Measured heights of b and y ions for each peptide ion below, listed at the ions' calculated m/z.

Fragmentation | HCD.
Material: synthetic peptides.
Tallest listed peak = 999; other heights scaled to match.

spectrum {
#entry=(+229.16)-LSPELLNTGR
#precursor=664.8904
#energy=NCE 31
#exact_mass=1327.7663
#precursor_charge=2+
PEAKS
175.119/190 (y1);
232.140/20 (y2);
333.188/80 (y3);
343.254/659 (b1);
430.286/639 (b2);
447.231/30 (y4);
450.251/20 (y8++);
560.315/60 (y5);
673.399/320 (y6);
769.466/360 (b5);
802.442/20 (y7);
882.550/300 (b6);
899.495/759 (y8);
986.527/999 (y9);
996.593/210 (b7);
1097.640/50 (b8);
1154.662/160 (b9)
}

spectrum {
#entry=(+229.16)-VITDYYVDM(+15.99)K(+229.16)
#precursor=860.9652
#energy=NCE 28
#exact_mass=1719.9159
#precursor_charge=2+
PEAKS
329.239/679 (b1);
376.276/290 (y1);
442.323/460 (b2);
523.311/869 (y2);
543.370/160 (b3);
638.338/150 (y3);
658.397/999 (b4);
737.406/130 (y4);
821.461/310 (b5);
900.470/140 (y5);
984.524/220 (b6);
1063.533/360 (y6);
1083.592/160 (b7);
1178.560/100 (y7);
1198.619/769 (b8);
1279.608/260 (y8);
1392.692/230 (y9)
}

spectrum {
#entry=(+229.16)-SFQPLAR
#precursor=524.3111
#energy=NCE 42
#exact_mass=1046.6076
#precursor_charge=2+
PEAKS
175.119/829 (y1);
246.156/70 (y2);
317.202/210 (b1);
359.240/10 (y3);
456.293/240 (y4);
464.271/390 (b2);
584.352/40 (y5);
592.329/999 (b3);
689.382/50 (b4);
731.420/90 (y6);
802.466/90 (b5)
}

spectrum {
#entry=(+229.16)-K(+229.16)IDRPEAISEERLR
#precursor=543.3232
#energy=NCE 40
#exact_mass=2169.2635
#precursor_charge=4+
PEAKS
175.119/659 (y1);
222.656/300 (y3++);
287.177/999 (y4++);
288.203/150 (y2);
294.218/70 (b1++);
324.552/80 (b4+++);
350.760/50 (b2++);
351.698/20 (y5++);
399.917/160 (b6+++);
408.273/400 (b3++);
423.596/70 (b7+++);
444.304/50 (y3);
451.756/50 (y7++);
452.585/180 (y11+++);
461.290/50 (b8+++);
486.324/100 (b4++);
487.275/140 (y8++);
490.301/30 (b9+++);
533.315/300 (b10+++);
573.347/40 (y4);
576.330/70 (b11+++);
599.371/130 (b6++);
600.323/240 (y10++);
628.363/130 (b12+++);
634.890/60 (b7++);
666.058/410 (b13+++);
678.373/80 (y11++);
691.432/50 (b8++);
734.948/60 (b9++);
789.421/70 (y6);
799.469/160 (b10++);
815.539/110 (b3);
863.991/60 (b11++)
}

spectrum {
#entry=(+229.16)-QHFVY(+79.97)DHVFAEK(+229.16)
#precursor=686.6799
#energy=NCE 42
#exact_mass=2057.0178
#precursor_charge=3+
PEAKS
120.081/290 (imm. F);
248.147/110 (b2++);
321.682/270 (b3++);
358.229/430 (b1);
371.216/170 (b4++);
376.276/679 (y1);
492.731/150 (b5++);
495.288/659 (b2);
505.318/340 (y2);
550.244/380 (b6++);
576.355/529 (y3);
618.774/260 (b7++);
642.356/450 (b3);
668.308/20 (b8++);
723.424/999 (y4);
741.424/240 (b4);
822.492/220 (y5);
959.551/30 (y6);
984.454/100 (b5);
1074.578/20 (y7);
1099.481/400 (b6)
}

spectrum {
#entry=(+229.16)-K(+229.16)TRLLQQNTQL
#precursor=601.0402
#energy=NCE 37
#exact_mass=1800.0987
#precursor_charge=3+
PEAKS
132.102/273 (y1);
260.160/105 (y2);
294.218/32 (b1++);
344.742/21 (b2++);
361.208/21 (y3);
422.792/147 (b3++);
479.334/53 (b4++);
535.876/263 (b5++);
587.428/42 (b1);
599.905/599 (b6++);
663.935/652 (b7++);
688.476/11 (b2);
720.956/999 (b8++);
771.480/200 (b9++);
835.509/74 (b10++);
1198.804/21 (b6)
}

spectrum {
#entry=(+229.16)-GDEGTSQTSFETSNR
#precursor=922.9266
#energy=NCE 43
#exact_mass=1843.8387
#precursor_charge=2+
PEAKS
175.119/589 (y1);
287.192/190 (b1);
289.162/130 (y2);
376.194/170 (y3);
402.219/999 (b2);
477.242/490 (y4);
531.261/320 (b3);
588.283/260 (b4);
606.284/100 (y5);
689.330/270 (b5);
753.353/80 (y6);
776.362/200 (b6);
840.385/100 (y7);
904.421/180 (b7);
941.432/80 (y8);
1005.469/80 (b8);
1069.491/30 (y9);
1092.501/90 (b9);
1156.523/50 (y10);
1239.569/30 (b10);
1257.571/20 (y11);
1314.592/90 (y12);
1368.612/30 (b11);
1443.635/80 (y13);
1670.734/20 (b14)
}

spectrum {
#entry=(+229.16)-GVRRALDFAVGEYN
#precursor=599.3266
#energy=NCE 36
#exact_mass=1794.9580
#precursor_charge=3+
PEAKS
133.061/729 (y1);
296.124/280 (y2);
349.735/40 (b4++);
385.253/10 (b5++);
441.795/50 (b6++);
499.309/999 (b7++);
542.361/20 (b3);
572.843/130 (b8++);
608.362/440 (b9++);
657.896/160 (b10++);
686.407/390 (b11++);
750.928/979 (b12++);
832.460/60 (b13++)
}

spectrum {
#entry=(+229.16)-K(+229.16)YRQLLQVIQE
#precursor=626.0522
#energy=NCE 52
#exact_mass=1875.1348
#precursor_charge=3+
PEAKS
148.060/454 (y1);
276.119/76 (y2);
294.218/151 (b1++);
375.749/151 (b2++);
453.800/999 (b3++);
517.829/575 (b4++);
574.371/620 (b5++);
587.428/257 (b1);
630.913/515 (b6++);
694.943/227 (b7++);
750.491/136 (b2);
906.593/76 (b3);
1147.735/91 (b5)
}

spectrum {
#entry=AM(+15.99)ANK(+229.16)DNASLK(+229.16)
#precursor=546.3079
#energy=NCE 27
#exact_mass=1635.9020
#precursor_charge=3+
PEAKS
219.080/220 (b2);
290.117/80 (b3);
376.276/400 (y1);
381.212/100 (b5++);
489.360/350 (y2);
495.747/270 (b7++);
531.266/380 (b8++);
576.392/999 (y3);
617.382/100 (y7++);
647.429/500 (y4);
674.403/210 (y8++);
709.922/739 (y9++);
761.472/140 (y5);
876.499/110 (y6)
}

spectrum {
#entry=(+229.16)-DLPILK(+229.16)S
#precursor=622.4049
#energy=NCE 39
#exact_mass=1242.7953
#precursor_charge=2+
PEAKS
345.197/999 (b1);
458.281/450 (b2);
463.308/210 (y2);
555.334/120 (b3);
569.884/140 (b6++);
576.392/220 (y3);
668.418/200 (b4);
689.476/40 (y4);
781.502/120 (b5);
786.529/410 (y5);
899.613/110 (y6)
}

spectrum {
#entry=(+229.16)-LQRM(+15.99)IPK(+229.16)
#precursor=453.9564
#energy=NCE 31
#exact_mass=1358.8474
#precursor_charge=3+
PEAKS
237.168/235 (y2++);
314.211/294 (b3++);
343.254/118 (b1);
376.276/176 (y1);
387.728/118 (b4++);
471.313/118 (b2);
473.328/999 (y2);
586.413/118 (y3)
}

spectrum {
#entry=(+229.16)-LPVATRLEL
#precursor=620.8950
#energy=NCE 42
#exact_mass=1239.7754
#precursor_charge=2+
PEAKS
132.102/30 (y1);
261.145/30 (y2);
343.254/999 (b1);
374.229/20 (y3);
434.284/170 (b6++);
440.307/50 (b2);
490.826/20 (b7++);
530.330/40 (y4);
539.375/230 (b3);
555.348/50 (b8++);
610.413/240 (b4);
631.377/40 (y5);
702.414/80 (y6);
711.460/50 (b5);
801.483/60 (y7);
898.536/739 (y8)
}